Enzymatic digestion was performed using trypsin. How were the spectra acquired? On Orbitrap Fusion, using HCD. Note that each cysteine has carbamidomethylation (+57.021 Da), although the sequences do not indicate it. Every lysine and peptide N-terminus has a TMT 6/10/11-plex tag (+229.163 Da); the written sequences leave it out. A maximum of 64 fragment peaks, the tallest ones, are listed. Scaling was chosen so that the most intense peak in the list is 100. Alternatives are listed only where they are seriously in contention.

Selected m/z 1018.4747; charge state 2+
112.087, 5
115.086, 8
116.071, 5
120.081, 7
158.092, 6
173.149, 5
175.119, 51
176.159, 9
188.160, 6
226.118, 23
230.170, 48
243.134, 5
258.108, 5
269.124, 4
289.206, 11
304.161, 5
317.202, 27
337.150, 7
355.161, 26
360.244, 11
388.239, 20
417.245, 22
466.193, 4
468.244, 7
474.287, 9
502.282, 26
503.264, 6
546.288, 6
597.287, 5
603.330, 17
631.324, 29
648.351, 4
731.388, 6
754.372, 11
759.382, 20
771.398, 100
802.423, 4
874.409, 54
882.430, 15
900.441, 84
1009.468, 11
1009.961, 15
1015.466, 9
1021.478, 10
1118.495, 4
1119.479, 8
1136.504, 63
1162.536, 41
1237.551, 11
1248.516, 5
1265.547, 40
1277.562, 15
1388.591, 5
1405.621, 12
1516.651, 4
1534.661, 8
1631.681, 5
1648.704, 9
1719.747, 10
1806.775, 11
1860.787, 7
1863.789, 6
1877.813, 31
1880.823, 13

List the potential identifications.
SANEQDFDEPQELER
Probability: 0.99

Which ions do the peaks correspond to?
imm R-NH3 = 112.09, imm F = 120.08, y(1)-NH3 = 158.09, y(1) = 175.12, internal PQ = 226.12, cleaved tag = 230.17, internal EL = 243.13, internal EQ = 258.11, a(1) = 289.21, y(2) = 304.16, b(1) = 317.20, internal EPQ-H2O = 337.15, internal EPQ = 355.16, a(2) = 360.24, b(2) = 388.24, y(3) = 417.25, internal PQEL = 468.24, a(3) = 474.29, b(3) = 502.28, y(4) = 546.29, internal PQELE = 597.29, a(4) = 603.33, b(4) = 631.32, a(5) = 731.39, y(6)-NH3 = 754.37, b(5) = 759.38, y(6) = 771.40, b(6) = 874.41, y(7)-H2O = 882.43, y(7) = 900.44, precursor-H2O²⁺ = 1009.47, precursor-NH3²⁺ = 1009.96, y(8) = 1015.47, b(7) = 1021.48, b(8)-H2O = 1118.50, b(8)-NH3 = 1119.48, b(8) = 1136.50, y(9) = 1162.54, a(9) = 1237.55, b(9)-NH3 = 1248.52, b(9) = 1265.55, y(10) = 1277.56, y(11)-NH3 = 1388.59, y(11) = 1405.62, y(12)-H2O = 1516.65, y(12) = 1534.66, y(13)-NH3 = 1631.68, y(13) = 1648.70, y(14) = 1719.75

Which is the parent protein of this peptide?
FI02846p (TwdlB-RA, B5RII9), residues 150 to 164; the same sequence is also encoded elsewhere (other genes: 2).

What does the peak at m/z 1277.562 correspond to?
Identity of m/z 1277.562: y(10) - the last 10 residues (DFDEPQELER), charge 1+.

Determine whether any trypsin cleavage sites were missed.
None.